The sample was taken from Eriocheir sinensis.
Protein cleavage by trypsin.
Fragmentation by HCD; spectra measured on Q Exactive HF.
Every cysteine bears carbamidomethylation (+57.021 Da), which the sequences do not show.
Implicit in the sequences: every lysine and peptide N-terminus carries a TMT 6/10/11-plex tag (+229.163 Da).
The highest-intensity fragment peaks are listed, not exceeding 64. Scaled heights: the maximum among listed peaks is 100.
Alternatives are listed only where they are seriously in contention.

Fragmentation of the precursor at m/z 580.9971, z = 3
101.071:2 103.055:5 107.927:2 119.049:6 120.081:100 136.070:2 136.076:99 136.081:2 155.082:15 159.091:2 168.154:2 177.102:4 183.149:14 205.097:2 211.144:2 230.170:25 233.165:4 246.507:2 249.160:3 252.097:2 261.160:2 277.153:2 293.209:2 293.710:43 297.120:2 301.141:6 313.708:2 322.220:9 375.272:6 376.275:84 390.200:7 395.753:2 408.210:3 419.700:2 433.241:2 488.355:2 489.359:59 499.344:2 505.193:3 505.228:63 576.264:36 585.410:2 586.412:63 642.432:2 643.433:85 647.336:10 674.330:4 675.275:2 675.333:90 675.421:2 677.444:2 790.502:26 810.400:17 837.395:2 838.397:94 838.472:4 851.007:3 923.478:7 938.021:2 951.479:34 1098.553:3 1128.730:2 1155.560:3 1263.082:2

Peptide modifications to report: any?
Yes, the peptide carries deamidation on N2.

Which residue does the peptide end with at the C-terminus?
Residue: lysine (K).

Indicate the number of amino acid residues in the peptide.
Peptide length = 11 residues.

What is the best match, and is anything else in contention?
CN(deam)AVYLFGPLK
How sure: very high, 99%

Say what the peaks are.
immonium F at 120.081, immonium Y at 136.076, internal GP at 155.082, internal FG-CO at 177.102, internal PL-CO at 183.149, internal FG at 205.097, internal PL at 211.144, intact tag at 230.170, internal LF-CO at 233.165, internal YL-CO at 249.160, internal LF at 261.160, internal YL at 277.153, y3++ at 293.710, y4-NH3++ at 313.708, y4++ at 322.220, y1 at 376.275, b1 at 390.200, y5++ at 395.753, y2 at 489.359, b2 at 505.228, b3 at 576.264, y3 at 586.412, y4 at 643.433, a4 at 647.336, b4 at 675.333, y5 at 790.502, a5 at 810.400, b5 at 838.397, b6 at 951.479, b7 at 1098.553, b8 at 1155.560

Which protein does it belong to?
Sarcoplasmic calcium-binding protein variant c (SCPc, A0A0B5JJZ2), residues 180 to 190; it is shared, with other genes numbering 2.

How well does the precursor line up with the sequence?
Against the calculated m/z of 580.9968, the error is +0.5 ppm.

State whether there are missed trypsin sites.
No missed cleavages.